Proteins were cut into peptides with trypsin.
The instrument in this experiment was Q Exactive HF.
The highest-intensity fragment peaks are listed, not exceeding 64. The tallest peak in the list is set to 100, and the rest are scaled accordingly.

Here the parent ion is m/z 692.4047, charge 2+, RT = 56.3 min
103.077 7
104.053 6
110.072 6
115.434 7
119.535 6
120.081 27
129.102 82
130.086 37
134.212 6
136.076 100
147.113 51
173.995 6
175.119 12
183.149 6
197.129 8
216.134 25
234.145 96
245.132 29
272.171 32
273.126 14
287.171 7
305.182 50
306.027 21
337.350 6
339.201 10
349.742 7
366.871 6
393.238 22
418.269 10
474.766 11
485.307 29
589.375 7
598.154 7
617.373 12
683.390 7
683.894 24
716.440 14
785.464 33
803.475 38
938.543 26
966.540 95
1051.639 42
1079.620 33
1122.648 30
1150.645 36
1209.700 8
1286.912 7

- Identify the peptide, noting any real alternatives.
    RLSFLVSYIASK (very strong, 99%)

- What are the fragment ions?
  120.081 imm. F, 129.102 y1-H2O, 130.086 y1-NH3, 136.076 imm. Y, 147.113 y1, 216.134 y2-H2O, 234.145 y2, 287.171 y3-H2O, 305.182 y3, 393.238 b7-H2O++, 418.269 y4, 474.766 b8-H2O++, 617.373 b5, 683.390 prec-H2O++, 683.894 prec-NH3++, 716.440 b6, 785.464 b7-H2O, 803.475 b7, 938.543 a8, 966.540 b8, 1079.620 b9, 1150.645 b10, 1209.700 y11-H2O

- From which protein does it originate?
  Glutamine--tRNA ligase (QARS1, P47897), residues 68 to 79.

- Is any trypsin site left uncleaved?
  missed=1; after R1.

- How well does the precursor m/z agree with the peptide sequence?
  A theoretical m/z of 692.4034 puts the error at +1.9 ppm.